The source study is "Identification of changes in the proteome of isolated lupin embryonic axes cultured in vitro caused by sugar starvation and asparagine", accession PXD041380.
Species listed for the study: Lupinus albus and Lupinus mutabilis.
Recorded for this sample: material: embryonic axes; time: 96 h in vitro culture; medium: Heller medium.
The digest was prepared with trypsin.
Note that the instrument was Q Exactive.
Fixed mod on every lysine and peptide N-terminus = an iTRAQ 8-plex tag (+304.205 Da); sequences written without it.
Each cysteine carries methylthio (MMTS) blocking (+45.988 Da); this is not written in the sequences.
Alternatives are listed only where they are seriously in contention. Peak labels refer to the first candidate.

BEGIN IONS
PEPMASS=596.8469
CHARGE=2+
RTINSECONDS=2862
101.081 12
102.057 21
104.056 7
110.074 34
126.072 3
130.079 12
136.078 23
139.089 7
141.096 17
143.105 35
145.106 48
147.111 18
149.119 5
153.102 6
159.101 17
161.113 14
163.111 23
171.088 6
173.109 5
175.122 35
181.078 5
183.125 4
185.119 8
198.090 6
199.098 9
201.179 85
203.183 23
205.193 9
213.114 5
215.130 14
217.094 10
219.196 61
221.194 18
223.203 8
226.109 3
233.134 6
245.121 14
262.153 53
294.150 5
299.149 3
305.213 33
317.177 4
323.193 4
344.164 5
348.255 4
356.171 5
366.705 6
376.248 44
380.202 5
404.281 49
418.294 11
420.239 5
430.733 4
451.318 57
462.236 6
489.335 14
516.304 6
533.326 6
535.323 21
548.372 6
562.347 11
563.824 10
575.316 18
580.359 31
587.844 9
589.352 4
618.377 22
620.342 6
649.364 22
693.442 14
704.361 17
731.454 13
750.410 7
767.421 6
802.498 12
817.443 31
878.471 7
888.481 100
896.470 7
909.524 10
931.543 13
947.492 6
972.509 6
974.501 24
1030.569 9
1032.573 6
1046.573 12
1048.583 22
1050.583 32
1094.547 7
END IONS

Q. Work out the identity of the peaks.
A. 175.122 -> y1 +R | 262.153 -> y2 +S | 462.236 -> y4 +AE | 575.316 -> y5 +L | 704.361 -> y6 +E | 817.443 -> y7 +I | 376.248 -> b1 +A | 489.335 -> b2 +I | 618.377 -> b3 +E | 731.454 -> b4 +L | 802.498 -> b5 +A | 931.543 -> b6 +E | 245.121 -> y2-NH3 | 344.164 -> y6-NH3++ | 348.255 -> a1 | 587.844 -> prec-H2O++ | 305.213 -> cleaved tag

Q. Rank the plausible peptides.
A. AIELAESR, probability 99%

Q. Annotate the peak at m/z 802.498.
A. What appears at m/z 802.498 is b5, namely the first 5 residues (AIELA), charge 1+.

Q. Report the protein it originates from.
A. Alkaline/neutral invertase (Lalb_Chr02g0141891, A0A6A4QW59, Lupinus albus), residues 479 to 486; it is shared, with other genes numbering 5.

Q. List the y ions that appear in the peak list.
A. y1, y2, y4, y5, y6 and y7.

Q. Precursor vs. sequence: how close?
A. The calculated m/z comes out at 596.8456, for an error of +2.2 ppm.